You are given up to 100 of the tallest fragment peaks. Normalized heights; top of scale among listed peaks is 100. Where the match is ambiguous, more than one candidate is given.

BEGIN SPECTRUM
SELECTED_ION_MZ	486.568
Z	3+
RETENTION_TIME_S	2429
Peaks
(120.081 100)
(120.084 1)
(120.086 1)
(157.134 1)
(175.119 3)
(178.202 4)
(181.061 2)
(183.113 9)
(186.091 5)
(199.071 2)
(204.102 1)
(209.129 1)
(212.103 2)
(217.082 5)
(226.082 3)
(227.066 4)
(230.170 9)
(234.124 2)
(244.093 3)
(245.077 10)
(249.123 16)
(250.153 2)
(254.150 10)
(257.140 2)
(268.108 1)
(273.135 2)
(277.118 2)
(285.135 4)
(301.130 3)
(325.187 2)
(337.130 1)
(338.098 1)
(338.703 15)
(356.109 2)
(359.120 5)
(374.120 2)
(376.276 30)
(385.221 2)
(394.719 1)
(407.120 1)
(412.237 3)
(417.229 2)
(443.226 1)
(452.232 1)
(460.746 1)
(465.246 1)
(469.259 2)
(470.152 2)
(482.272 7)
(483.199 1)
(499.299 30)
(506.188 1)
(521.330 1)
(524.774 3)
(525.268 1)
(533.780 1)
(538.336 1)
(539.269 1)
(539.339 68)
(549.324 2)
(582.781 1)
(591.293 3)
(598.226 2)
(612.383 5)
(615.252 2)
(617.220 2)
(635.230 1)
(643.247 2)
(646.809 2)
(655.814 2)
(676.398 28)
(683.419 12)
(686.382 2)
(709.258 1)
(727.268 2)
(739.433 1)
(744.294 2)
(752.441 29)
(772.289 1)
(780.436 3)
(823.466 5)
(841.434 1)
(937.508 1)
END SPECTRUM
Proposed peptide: FEDENFHYK[TMT6plex]
Probability correct: 99%
Modified residues: a TMT 6/10/11-plex tag on K9
Molecular formula: C65[13C]4H93N14[15N]O20
Calculated mass: 1456.6826 Da
Share of listed intensity explained: 67%
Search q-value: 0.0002
Protein: Peptidyl-prolyl cis-trans isomerase D (Ppid, Q9CR16)
Position in protein: 103-111
Taxon: Mus musculus
Neutral mass: 1456.682 Da
Peak annotations:
  120.081 imm. F
  217.082 ED-CO internal
  226.082 EN-H2O internal
  227.066 ED-H2O internal
  230.170 cleaved tag
  244.093 EN internal
  245.077 ED internal
  249.123 a2+
  257.140 FH-CO internal
  273.135 HY-CO internal
  277.118 b2+
  285.135 FH internal
  301.130 HY internal
  338.703 y3++
  356.109 EDE-H2O internal
  359.120 DEN internal
  374.120 EDE internal
  376.276 y1+
  412.237 y4++
  460.746 y5-NH3++
  469.259 y5++
  506.188 DENF internal
  521.330 y2-H2O+
  524.774 y6-H2O++
  525.268 y6-NH3++
  533.780 y6++
  539.339 y2+
  582.781 y7-NH3++
  591.293 y7++
  617.220 b5-H2O+
  635.230 b5+
  646.809 y8-H2O++
  655.814 y8++
  676.398 y3+
  823.466 y4+
  937.508 y5+

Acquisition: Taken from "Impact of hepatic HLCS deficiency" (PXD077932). Organism(s): Mus musculus. Conditions of this sample: run type: fraction series; material: liver; genotype: Hlcs floxed; time: 24 h fasted; tmt mix: eGFP-injected control and iCre-injected Hlcs liver knockout; fraction: 9. Proteins were proteolysed with trypsin. MS2 spectra: HCD, acquired on Orbitrap Fusion Lumos.